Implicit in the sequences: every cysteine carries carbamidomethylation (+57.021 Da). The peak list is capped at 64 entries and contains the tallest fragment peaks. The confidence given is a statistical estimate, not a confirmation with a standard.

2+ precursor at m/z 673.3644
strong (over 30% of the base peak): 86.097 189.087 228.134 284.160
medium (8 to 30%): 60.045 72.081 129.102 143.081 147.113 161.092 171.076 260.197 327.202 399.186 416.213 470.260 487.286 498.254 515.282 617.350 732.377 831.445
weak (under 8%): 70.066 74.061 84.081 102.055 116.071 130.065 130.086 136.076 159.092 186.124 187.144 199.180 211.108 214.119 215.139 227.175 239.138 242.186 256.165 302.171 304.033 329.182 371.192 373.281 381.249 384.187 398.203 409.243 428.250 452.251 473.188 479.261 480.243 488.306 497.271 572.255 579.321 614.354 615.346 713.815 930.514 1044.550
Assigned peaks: [(147.113, "y1"), (260.197, "y2"), (373.281, "y3"), (488.306, "y4"), (617.350, "y5"), (732.377, "y6"), (831.445, "y7"), (930.514, "y8"), (1044.550, "y9"), (579.321, "y10 2+"), (189.087, "b2"), (302.171, "b3"), (416.213, "b4"), (515.282, "b5"), (614.354, "b6"), (129.102, "y1-H2O"), (130.086, "y1-NH3"), (242.186, "y2-H2O"), (171.076, "b2-H2O"), (284.160, "b3-H2O"), (398.203, "b4-H2O"), (399.186, "b4-NH3"), (497.271, "b5-H2O"), (498.254, "b5-NH3"), (60.045, "a1"), (161.092, "a2"), (487.286, "a5"), (186.124, "int NV-CO"), (187.144, "int TL-CO"), (199.180, "int II-CO"), (214.119, "int NV"), (215.139, "int TL"), (227.175, "int II"), (228.134, "int LN"), (327.202, "int LNV"), (329.182, "int TLN"), (428.250, "int TLNV"), (473.188, "int DEDI"), (72.081, "V immonium"), (74.061, "T immonium"), (84.081, "K-NH3 immonium"), (86.097, "L/I immonium"), (102.055, "E immonium")]
Plausible peptides:
1. STLNVVDEDIIK (0.99)
Mods: none
Chemical formula: C58H100N14O22
Theoretical neutral mass: 1344.7137 Da
Precursor error: +0.4 ppm
Bonds covered: 10 of 11
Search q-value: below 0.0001
Protein: Transketolase (CNAG_00866, J9VRL7)
Organism: Cryptococcus neoformans
Observed mass: 1344.714 Da
Order not shown by the fragments: S1-T2

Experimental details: The analysed material came from Cryptococcus neoformans VNI. Conditions of this sample: strain: clinical isolate 2807 (VNI); material: cytoplasmic protein extract of yeast cells; medium: minimal medium. The sample was digested using trypsin. Mass spectrometer: Q Exactive HF.